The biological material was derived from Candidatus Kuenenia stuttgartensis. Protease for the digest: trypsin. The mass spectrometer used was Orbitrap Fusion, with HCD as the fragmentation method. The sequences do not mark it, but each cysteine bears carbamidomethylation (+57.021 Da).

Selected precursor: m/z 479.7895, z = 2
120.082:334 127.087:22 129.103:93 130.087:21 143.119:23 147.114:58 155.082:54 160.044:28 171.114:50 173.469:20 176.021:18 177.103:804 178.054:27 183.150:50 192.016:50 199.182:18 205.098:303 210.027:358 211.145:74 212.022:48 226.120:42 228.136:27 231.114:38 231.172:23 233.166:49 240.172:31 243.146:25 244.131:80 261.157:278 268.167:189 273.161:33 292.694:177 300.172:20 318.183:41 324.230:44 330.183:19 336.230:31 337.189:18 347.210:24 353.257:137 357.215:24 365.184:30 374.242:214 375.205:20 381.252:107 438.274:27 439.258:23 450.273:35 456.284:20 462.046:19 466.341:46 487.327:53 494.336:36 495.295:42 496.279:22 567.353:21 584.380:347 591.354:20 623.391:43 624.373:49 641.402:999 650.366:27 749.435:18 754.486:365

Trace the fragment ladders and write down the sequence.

For the precursor at m/z 479.7895 in charge state 2+, the neutral mass is 957.564 Da.

y ions in order from the C-terminus, measured from water plus a proton (19.018):
y1 147.114: +128.096 = K
y2 261.157: +114.043 = N
y3 374.242: +113.085 = L/I
y4 487.327: +113.085 = L/I
y5 584.380: +97.053 = P
y6 641.402: +57.022 = G
y7 754.486: +113.084 = L/I
Difference between MH+ and the last y ion: 204.09 = maybe F + G; order not shown

Starting from a proton (1.007), the b series reads from the N-terminus:
b2 205.098: +204.091 = maybe F + G; order not shown
b3 318.183: +113.085 = L/I
b4 375.205: +57.022 = G

Reading, N- to C-terminus: <gap 204.091>LGPLLNK (unresolved stretches are given as masses). L = Leu or Ile.

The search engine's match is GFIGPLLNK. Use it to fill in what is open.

GF accounts for the 204.091 gap (calc. 204.090).
Calculated mass 957.565 Da; observed 957.564 Da.

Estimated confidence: near certain, 99%
Peak assignments: 641.402 is y6 | 177.103 is a2 | 754.486 is y7 | 584.380 is y5 | 120.082 is imm. F | 205.098 is b2 | 261.157 is y2 | 374.242 is y3 | 268.167 is internal IGP | 292.694 is y5 2+ | 381.252 is internal IGPL | 129.103 is y1-H2O | 244.131 is y2-NH3 | 211.145 is internal PL | 147.114 is y1 | 155.082 is internal GP | 487.327 is y4 | 183.150 is internal PL-CO | 171.114 is internal IG | 624.373 is y6-NH3 | 324.230 is internal PLL | 318.183 is b3 | 438.274 is internal PLLN | 228.136 is internal LN | 243.146 is y2-H2O | 347.210 is a4 | 357.215 is y3-NH3 | 143.119 is internal IG-CO | 127.087 is internal GP-CO | 567.353 is y5-NH3 | 130.087 is y1-NH3 | 300.172 is b3-H2O | 375.205 is b4